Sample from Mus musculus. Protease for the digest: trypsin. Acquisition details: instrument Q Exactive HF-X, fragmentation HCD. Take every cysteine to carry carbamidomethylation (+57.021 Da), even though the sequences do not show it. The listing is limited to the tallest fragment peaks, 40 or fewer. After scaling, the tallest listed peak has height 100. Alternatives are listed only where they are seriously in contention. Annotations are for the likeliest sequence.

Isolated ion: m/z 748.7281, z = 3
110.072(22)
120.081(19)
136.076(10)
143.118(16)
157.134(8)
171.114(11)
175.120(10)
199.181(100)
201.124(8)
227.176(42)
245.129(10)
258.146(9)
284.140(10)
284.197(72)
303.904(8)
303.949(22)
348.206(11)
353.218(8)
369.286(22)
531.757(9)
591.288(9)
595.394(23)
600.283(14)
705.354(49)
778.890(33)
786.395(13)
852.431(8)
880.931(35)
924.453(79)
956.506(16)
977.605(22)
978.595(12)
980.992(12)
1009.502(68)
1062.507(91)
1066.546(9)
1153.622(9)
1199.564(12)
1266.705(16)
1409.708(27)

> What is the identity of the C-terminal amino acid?
Arginine, written R.

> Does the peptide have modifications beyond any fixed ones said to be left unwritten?
No, nothing to report.

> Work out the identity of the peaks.
175.120 = y1, 1062.507 = y9, 531.757 = y9++, 1199.564 = y10, 600.283 = y10++, 1409.708 = y12, 705.354 = y12++, 778.890 = y13++, 852.431 = y14++, 880.931 = y15++, 924.453 = y16++, 980.992 = y17++, 1009.502 = y18++, 227.176 = b2, 284.197 = b3, 591.288 = y10-H2O++, 199.181 = a2, 143.118 = internal-LG-CO, 171.114 = internal-LG, 201.124 = internal-LS, 245.129 = internal-FP, 258.146 = internal-GLS, 348.206 = internal-PLH, 110.072 = immonium H, 120.081 = immonium F

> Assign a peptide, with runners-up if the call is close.
LLGLSGFFPLHPMMITNAER
Confidence: confident, 99%

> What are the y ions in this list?
y1, y9, y10, y12, y13, y14, y15, y16, y17 and y18.

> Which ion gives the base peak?
m/z 199.181 represents a2, namely the first 2 residues (LL), charge 1+, minus CO.